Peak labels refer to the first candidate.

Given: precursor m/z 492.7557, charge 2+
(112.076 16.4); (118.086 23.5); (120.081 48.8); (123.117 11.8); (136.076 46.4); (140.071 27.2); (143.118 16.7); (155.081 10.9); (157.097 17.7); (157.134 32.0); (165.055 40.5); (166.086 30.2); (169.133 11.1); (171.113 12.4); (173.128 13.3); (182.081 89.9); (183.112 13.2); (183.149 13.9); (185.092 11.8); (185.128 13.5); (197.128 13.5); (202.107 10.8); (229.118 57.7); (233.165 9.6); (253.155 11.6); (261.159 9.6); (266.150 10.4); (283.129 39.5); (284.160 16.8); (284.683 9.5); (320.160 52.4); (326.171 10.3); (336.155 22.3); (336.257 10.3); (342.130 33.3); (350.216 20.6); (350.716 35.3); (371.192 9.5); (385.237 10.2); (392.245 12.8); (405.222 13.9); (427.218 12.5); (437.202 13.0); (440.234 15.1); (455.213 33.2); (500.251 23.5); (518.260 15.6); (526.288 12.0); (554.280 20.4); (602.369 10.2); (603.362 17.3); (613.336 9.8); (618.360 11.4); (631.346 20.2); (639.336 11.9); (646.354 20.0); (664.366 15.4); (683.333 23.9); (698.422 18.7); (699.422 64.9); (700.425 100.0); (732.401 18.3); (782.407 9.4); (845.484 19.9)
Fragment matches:
182.081 → y1 +Y
283.129 → y2 +T
185.092 → b2 +SP
284.160 → b3 +V
371.192 → b4 +S
518.260 → b5 +F
631.346 → b6 +I
336.155 → y3-18
683.333 → y6-18
782.407 → y7-18
266.150 → b3-18
500.251 → b5-18
613.336 → b6-18
157.097 → a2
120.081 → F immonium
136.076 → Y immonium
Peptide call: SPVSFIATY, 99%
Mods: none
Chemical formula: C47H69N9O14
Calculated mass: 983.4964 Da
Precursor error: +0.5 ppm
Share of listed intensity explained: 29%
Bond coverage: 7 of 8
From protein: Interleukin-27 subunit beta (EBI3, Q14213)
Residues: 58-66
Organism: Homo sapiens
Precursor neutral mass: 983.497 Da
Order not fixed by the main ion series: S1-P2

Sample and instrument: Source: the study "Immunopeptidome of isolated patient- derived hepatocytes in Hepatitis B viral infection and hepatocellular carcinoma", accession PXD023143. Species sampled: Homo sapiens. The sample: extract: HLA-I bound peptides (immunoprecipitation). Proteolytic digestion was not part of the sample preparation. Spectra were recorded on Orbitrap Fusion Lumos using HCD fragmentation.